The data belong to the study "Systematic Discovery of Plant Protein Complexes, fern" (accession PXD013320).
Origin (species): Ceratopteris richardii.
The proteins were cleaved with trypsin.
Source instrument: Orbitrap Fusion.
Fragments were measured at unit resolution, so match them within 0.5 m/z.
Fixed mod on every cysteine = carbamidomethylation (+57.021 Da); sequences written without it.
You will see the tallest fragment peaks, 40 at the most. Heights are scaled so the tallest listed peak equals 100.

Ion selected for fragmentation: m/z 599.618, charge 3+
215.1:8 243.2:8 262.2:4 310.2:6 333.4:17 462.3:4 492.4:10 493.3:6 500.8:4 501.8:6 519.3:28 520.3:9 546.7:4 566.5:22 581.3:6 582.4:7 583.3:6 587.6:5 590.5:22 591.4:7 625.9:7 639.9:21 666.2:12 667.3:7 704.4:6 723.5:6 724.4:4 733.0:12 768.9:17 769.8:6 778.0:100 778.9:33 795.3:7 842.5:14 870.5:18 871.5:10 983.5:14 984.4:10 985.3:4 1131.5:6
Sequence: IEFFHAEQEFWASR [99%]
Mods: none
Theoretical neutral mass: 1795.8318 Da
Intensity explained: 58%
Cleavages seen: 9 of 13
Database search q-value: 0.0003
Precursor neutral mass: 1795.832 Da
Residues the ladder does not order: F4-E7, S13-R14
Labelled peaks:
215.1 8 a2
243.2 8 b2
262.2 4 y2
310.2 6 unassigned
333.4 17 y3
462.3 4 y7 2+
492.4 10 unassigned
493.3 6 unassigned
500.8 4 unassigned
501.8 6 b8 2+
519.3 28 y4
520.3 9 y4 iso1
546.7 4 unassigned
566.5 22 b9 2+
581.3 6 unassigned
582.4 7 unassigned
583.3 6 unassigned
587.6 5 unassigned
590.5 22 unassigned
591.4 7 unassigned
625.9 7 unassigned
639.9 21 b10 2+
666.2 12 y5
667.3 7 y5 iso1
704.4 6 y11 2+
723.5 6 unassigned
724.4 4 unassigned
733.0 12 b11 2+
768.9 17 unassigned
769.8 6 unassigned
778.0 100 y12 2+
778.9 33 unassigned
795.3 7 y6
842.5 14 y13 2+
870.5 18 unassigned
871.5 10 unassigned
983.5 14 unassigned
984.4 10 unassigned
985.3 4 unassigned
1131.5 6 b9